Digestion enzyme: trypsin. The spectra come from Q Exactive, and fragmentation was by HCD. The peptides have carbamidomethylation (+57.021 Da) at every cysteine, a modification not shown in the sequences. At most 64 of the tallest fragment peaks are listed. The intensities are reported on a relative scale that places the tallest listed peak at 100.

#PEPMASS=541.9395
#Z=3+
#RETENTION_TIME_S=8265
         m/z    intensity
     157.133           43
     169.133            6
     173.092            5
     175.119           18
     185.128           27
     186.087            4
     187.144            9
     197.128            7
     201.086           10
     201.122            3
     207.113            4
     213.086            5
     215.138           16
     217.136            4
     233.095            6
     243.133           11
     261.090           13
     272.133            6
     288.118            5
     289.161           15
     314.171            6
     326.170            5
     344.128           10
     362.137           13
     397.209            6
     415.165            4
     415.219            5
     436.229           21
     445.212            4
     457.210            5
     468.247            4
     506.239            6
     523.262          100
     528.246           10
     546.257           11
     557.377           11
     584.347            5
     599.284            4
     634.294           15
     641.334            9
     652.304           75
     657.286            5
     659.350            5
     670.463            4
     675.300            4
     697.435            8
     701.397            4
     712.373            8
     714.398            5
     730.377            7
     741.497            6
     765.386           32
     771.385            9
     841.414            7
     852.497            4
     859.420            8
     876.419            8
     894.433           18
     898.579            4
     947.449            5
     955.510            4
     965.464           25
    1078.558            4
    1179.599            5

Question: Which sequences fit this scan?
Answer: ALMETIAELESFNR 99%

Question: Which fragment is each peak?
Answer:
mz,ion
175.12,y1
289.16,y2
436.23,y3
523.26,y4
652.30,y5
765.39,y6
894.43,y7
965.46,y8
1078.56,y9
1179.60,y10
185.13,b2
445.21,b4
546.26,b5
730.38,b7
859.42,b8
272.13,y2-NH3
506.24,y4-NH3
634.29,y5-H2O
876.42,y7-H2O
947.45,y8-H2O
528.25,b5-H2O
641.33,b6-H2O
712.37,b7-H2O
841.41,b8-H2O
157.13,a2
173.09,internal AE-CO
187.14,internal TI-CO
197.13,internal TI-H2O
201.09,internal AE
215.14,internal TI
233.10,internal ME-CO
243.13,internal EL
261.09,internal ME
314.17,internal IAE
344.13,internal MET-H2O
362.14,internal MET
415.22,internal ETIA

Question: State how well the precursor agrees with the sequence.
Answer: We calculate m/z 541.9397, so the error is -0.5 ppm.

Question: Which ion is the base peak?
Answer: Ion: y4. m/z: 523.262. Corresponds to the last 4 residues (SFNR), charge 1+.

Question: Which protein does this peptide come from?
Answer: CC-adding tRNA nucleotidyltransferase (aq_2158, O67911), residues 431 to 444.

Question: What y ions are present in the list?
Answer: y1, y2, y3, y4, y5, y6, y7, y8, y9 and y10.